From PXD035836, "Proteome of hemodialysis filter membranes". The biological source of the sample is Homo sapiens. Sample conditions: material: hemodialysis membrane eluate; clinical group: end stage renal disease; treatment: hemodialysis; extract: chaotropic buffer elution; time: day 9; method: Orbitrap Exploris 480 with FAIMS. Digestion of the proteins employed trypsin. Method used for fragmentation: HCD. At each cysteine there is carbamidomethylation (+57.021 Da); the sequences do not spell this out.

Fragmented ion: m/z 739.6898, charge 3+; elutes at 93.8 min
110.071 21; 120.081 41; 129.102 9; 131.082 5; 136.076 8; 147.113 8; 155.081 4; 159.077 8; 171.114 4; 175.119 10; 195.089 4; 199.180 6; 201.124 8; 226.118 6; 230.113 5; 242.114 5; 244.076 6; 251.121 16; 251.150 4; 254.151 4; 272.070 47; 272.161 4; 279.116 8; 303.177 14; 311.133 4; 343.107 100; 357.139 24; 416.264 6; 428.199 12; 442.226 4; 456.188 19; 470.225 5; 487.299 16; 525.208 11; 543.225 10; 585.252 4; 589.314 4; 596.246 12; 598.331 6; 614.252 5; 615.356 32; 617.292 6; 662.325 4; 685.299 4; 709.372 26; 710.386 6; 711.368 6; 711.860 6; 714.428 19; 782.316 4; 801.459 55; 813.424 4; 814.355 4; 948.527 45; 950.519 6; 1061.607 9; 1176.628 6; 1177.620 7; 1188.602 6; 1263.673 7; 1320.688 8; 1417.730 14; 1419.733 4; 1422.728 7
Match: CQ(-17.03)ALSAADPGSDLFSVQALQR (75%)
Assignments:
110.071 21 [n/a]; 120.081 41 [immonium F]; 129.102 9 [n/a]; 131.082 5 [internal SA-CO]; 136.076 8 [n/a]; 147.113 8 [n/a]; 155.081 4 [internal PG]; 159.077 8 [internal SA]; 171.114 4 [n/a]; 175.119 10 [y1]; 195.089 4 [n/a]; 199.180 6 [n/a]; 201.124 8 [internal LS]; 226.118 6 [n/a]; 230.113 5 [internal SAA]; 242.114 5 [internal PGS]; 244.076 6 [a2]; 251.121 16 [n/a]; 251.150 4 [n/a]; 254.151 4 [internal ALS-H2O]; 272.070 47 [b2]; 272.161 4 [internal ALS]; 279.116 8 [n/a]; 303.177 14 [y2]; 311.133 4 [n/a]; 343.107 100 [b3]; 357.139 24 [internal DPGS]; 416.264 6 [y3]; 428.199 12 [a4]; 442.226 4 [n/a]; 456.188 19 [b4]; 470.225 5 [internal PGSDL]; 487.299 16 [y4]; 525.208 11 [b5-H2O]; 543.225 10 [b5]; 585.252 4 [n/a]; 589.314 4 [n/a]; 596.246 12 [b6-H2O]; 598.331 6 [y5-NH3]; 614.252 5 [b6]; 615.356 32 [y5]; 617.292 6 [internal PGSDLF]; 662.325 4 [n/a]; 685.299 4 [b7]; 709.372 26 [y13^2]; 710.386 6 [n/a]; 711.368 6 [n/a]; 711.860 6 [n/a]; 714.428 19 [y6]; 782.316 4 [b8-H2O]; 801.459 55 [y7]; 813.424 4 [n/a]; 814.355 4 [n/a]; 948.527 45 [y8]; 950.519 6 [n/a]; 1061.607 9 [y9]; 1176.628 6 [y10]; 1177.620 7 [n/a]; 1188.602 6 [n/a]; 1263.673 7 [y11]; 1320.688 8 [y12]; 1417.730 14 [y13]; 1419.733 4 [n/a]; 1422.728 7 [n/a]